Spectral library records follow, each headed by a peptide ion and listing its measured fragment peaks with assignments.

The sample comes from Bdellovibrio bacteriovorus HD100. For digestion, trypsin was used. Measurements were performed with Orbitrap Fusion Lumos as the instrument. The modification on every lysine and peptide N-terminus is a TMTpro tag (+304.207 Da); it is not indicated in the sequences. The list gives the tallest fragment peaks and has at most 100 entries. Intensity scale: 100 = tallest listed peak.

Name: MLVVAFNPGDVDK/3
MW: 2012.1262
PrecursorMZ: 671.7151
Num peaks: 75
120.080 19 imm(F)
212.102 3 NP internal
226.822 72
230.169 17
233.181 5
243.435 4
256.423 3
262.118 9 FN internal
270.107 25 PGD internal
305.214 14 tag ion
341.180 8
363.727 3
369.177 6 PGDV internal
374.241 15
384.154 4 NPGD internal
388.288 9
390.301 5
409.759 10
418.297 9
436.254 12 b_1+
451.318 33 y_1+
458.756 8 y_6-H2O++
467.761 34 y_6++
484.203 6 PGDVD internal
495.053 3
521.343 4 a_2+
533.323 23
549.337 39 b_2+
565.352 4
566.345 57 y_2+
604.361 11
609.340 6
647.403 6 y_3-H2O+
648.406 97 b_3+
657.060 6
665.415 21 y_3+
740.447 19
745.528 6
747.474 57 b_4+
780.442 17 y_4+
790.951 6
797.956 5
798.456 8
818.511 63 b_5+
837.461 21 y_5+
887.487 4
892.016 6
892.524 10
899.022 4
926.038 14
926.536 23
928.041 55
928.540 100
934.516 30 y_6+
965.579 10 b_6+
1079.625 8 b_7+
1085.623 6
1155.667 4
1251.726 4
1252.716 6
1322.756 7
1323.763 8
1325.764 9
1408.843 7
1409.857 9
1628.895 6
1685.962 4
1688.919 4
1697.940 16
1698.952 20
1703.951 12
1725.931 5
1727.944 4
1729.941 5
2017.305 4
Match probability: 0.99

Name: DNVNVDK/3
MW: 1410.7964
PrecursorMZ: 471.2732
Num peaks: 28
226.816 62
226.832 26
285.665 18
294.670 16
305.214 27 tag ion
323.225 10
358.229 8
385.222 8
386.222 12
388.287 9
420.241 19 b_1+
451.319 60 y_1+
524.323 8
534.284 100 b_2+
566.344 57 y_2+
605.358 11 a_3+
626.414 10
626.911 13
629.419 16
633.352 31 b_3+
665.414 10 y_3+
745.471 12
747.394 26 b_4+
918.585 7
1092.688 10
1099.702 8
1251.093 7
1281.383 8
Match probability: 0.99

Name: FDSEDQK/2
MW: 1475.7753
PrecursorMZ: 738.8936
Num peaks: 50
226.825 82
230.170 35
233.180 14
243.365 9
275.034 9
305.214 36 tag ion
335.363 8
351.048 8
352.696 15
406.266 9
424.284 12 a_1+
451.319 38 y_1+
452.280 22 b_1+
463.283 12
538.351 12
562.351 12 y_2-NH3+
567.307 39 b_2+
570.118 9
579.377 59 y_2+
582.355 15
585.333 8
609.910 8
610.350 30
617.357 25
623.369 17
625.383 14
633.353 15
654.340 10 b_3+
694.399 14 y_3+
711.400 29
729.882 12 precursor-H2O++
730.284 9
745.319 13
775.427 11
783.381 17 b_4+
822.543 8
885.485 10
898.407 69 b_5+
905.520 9
910.479 35 y_5+
1025.507 18 y_6+
1026.466 12 b_6+
1044.484 12
1172.576 14
1298.637 13
1302.635 10
1315.641 100
1319.649 77
1321.665 43
1336.429 9
Match probability: 0.99